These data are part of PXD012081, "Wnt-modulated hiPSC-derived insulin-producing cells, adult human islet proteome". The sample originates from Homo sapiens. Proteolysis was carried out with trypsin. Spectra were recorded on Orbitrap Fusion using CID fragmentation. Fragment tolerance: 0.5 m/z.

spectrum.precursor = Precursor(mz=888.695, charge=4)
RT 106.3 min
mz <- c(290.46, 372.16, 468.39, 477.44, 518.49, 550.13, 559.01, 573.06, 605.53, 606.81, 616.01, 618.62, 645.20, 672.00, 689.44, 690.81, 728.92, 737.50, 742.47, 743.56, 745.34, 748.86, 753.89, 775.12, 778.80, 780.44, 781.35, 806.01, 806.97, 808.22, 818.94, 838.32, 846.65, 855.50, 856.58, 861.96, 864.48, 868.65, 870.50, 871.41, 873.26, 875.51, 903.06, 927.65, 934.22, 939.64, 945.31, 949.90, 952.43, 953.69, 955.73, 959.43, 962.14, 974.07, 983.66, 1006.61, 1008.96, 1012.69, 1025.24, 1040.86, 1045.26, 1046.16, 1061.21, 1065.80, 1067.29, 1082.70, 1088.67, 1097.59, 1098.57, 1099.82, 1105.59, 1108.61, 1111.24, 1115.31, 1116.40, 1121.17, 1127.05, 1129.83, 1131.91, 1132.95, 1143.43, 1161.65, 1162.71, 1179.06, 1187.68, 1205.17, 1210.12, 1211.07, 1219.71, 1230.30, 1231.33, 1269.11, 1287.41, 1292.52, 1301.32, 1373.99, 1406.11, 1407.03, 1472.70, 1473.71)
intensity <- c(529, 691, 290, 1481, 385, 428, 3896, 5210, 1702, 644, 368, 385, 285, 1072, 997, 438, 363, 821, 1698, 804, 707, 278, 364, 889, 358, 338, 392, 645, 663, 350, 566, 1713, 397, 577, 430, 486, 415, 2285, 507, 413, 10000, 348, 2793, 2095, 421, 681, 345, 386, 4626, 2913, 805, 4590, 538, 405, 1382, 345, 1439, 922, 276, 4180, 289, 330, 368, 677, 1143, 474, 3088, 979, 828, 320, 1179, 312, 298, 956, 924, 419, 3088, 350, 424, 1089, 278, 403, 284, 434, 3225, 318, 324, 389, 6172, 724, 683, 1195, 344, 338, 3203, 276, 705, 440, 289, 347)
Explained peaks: y4 at 518.49, y5 at 605.53, y6 at 742.47, y7 at 855.50, y8 at 952.43, y12 at 1472.70, y15++ at 939.64, y20++ at 1205.17, b3 at 618.62, b4 at 689.44, b11++ at 838.32, b13++ at 959.43, b14++ at 1040.86, b16++ at 1161.65, b21+++ at 983.66, b25+++ at 1127.05, b24+++ or b15-H2O++ at 1088.67, y6 isotope at 743.56
ID: [TMT6plex]-WTTAPK[TMT6plex]PTM[Oxidation]ADELYNQDYPIHSVEDR, probability 99%
PTMs: a TMT 6/10/11-plex tag on the N-terminus, a TMT 6/10/11-plex tag on K6 and oxidation on M9
Intensity explained: 27%
Backbone bonds with an ion: 13 of 25
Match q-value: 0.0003
From protein: Glycine amidinotransferase, mitochondrial (GATM, P50440)
Protein positions: 210-235
Organism: Homo sapiens